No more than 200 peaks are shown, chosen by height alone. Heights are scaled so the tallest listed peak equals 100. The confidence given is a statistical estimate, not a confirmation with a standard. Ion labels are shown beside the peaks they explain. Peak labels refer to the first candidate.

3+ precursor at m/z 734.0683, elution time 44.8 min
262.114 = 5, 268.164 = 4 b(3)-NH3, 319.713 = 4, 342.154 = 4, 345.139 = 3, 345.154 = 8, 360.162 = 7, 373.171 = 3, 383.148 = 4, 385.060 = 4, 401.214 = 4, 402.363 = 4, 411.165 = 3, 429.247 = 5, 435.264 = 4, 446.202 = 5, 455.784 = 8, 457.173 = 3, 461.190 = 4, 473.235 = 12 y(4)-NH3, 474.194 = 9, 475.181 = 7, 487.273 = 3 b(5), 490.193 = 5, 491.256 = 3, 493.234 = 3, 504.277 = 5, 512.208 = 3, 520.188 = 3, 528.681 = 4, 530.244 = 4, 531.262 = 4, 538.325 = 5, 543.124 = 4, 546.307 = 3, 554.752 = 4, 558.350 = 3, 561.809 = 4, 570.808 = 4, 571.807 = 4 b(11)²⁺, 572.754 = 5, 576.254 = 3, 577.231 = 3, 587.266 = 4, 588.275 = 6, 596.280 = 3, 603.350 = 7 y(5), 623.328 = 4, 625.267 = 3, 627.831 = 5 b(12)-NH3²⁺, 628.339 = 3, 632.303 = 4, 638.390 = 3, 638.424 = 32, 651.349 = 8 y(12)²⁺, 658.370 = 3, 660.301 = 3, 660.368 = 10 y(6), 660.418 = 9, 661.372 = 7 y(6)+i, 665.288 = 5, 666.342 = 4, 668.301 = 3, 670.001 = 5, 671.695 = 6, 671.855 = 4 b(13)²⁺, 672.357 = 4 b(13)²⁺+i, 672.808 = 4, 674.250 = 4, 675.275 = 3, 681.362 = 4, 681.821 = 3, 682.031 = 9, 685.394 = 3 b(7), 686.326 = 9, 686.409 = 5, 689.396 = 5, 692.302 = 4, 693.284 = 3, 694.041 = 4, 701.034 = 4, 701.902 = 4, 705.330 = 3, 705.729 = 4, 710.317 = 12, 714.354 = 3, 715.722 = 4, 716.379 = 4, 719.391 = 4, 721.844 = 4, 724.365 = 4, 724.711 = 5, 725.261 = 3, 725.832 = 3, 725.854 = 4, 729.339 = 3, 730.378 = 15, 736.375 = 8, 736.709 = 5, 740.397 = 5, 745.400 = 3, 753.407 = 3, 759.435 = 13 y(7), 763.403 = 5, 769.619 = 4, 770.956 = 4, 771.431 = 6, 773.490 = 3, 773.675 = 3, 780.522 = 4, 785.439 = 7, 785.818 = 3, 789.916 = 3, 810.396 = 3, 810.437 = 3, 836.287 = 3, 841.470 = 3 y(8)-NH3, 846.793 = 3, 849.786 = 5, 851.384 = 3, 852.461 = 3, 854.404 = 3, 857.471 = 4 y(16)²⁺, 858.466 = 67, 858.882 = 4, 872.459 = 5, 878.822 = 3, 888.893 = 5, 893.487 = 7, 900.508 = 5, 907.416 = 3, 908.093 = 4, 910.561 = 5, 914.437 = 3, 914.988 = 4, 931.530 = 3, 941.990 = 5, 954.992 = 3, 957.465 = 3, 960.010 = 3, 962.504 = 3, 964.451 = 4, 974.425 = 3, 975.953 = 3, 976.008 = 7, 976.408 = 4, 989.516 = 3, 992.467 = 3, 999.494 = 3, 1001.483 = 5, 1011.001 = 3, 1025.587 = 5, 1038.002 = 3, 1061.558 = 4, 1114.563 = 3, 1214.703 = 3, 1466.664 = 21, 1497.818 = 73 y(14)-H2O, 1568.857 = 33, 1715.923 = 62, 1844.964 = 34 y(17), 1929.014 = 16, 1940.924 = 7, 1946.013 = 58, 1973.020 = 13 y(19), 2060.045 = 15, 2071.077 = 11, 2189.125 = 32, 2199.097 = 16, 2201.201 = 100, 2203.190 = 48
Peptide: KVGAMVVVDDKEAVVGIVSER 90%
Modified residues: none
Formula: C95H166N26O31S
Mass error: -4.6 ppm
Bonds covered: 10 of 20
From protein: CBS domain containing protein (CCNA_02709, A0A0H3CBA0)
Residues: 34-54
Taxon: Caulobacter vibrioides
Measured neutral mass: 2199.183 Da

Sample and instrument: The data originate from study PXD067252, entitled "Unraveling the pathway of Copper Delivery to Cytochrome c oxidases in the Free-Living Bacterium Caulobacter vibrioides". Organism of origin: Caulobacter vibrioides NA1000. Recorded for this sample: strain: NA1000; material: whole cells. Cleaved with trypsin. Acquired on timsTOF Pro.